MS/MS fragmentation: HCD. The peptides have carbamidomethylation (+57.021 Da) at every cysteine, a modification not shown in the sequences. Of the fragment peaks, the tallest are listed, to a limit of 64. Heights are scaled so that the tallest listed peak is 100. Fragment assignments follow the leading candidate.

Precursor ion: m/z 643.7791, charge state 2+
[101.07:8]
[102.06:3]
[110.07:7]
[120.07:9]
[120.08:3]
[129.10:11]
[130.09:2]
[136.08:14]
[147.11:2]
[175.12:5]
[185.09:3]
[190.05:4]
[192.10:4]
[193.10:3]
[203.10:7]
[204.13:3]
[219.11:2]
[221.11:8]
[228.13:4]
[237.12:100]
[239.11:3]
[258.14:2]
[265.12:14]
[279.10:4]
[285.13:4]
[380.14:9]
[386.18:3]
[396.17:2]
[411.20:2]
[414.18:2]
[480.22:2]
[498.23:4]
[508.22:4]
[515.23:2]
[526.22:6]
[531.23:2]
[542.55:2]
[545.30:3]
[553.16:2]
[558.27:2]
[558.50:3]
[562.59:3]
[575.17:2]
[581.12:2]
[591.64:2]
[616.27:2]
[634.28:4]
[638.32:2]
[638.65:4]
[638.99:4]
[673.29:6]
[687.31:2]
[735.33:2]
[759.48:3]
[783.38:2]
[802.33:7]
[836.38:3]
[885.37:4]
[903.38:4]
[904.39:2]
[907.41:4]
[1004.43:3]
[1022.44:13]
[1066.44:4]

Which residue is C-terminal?
T = threonine.

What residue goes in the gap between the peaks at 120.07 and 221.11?
A gap of 101.04 fits threonine (T), residue mass 101.05.

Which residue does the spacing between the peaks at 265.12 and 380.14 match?
For a gap of 115.02, the match is aspartate (D), with residue mass 115.03.

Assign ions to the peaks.
- 120.07: y1 +T
- 221.11: y2 +T
- 634.28: y5 +HFE
- 735.33: y6 +T
- 836.38: y7 +T
- 907.41: y8 +A
- 1022.44: y9 +D
- 265.12: b2 +TY
- 380.14: b3 +D
- 1066.44: b9
- 102.06: y1-H2O
- 203.10: y2-H2O
- 616.27: y5-H2O
- 1004.43: y9-H2O
- 237.12: a2
- 239.11: int. TH
- 279.10: int. YD
- 285.13: int. HF
- 386.18: int. THF
- 396.17: int. HFE-H2O
- 411.20: int. ATTH
- 414.18: int. HFE
- 515.23: int. THFE
- 110.07: imm. H
- 120.08: imm. F
- 136.08: imm. Y

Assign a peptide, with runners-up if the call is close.
TYDATTHFETT
Probability: 99%
Alternative assignments: none

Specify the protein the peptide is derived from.
Rab GDP dissociation inhibitor beta (GDI2, P50395), residues 403 to 413.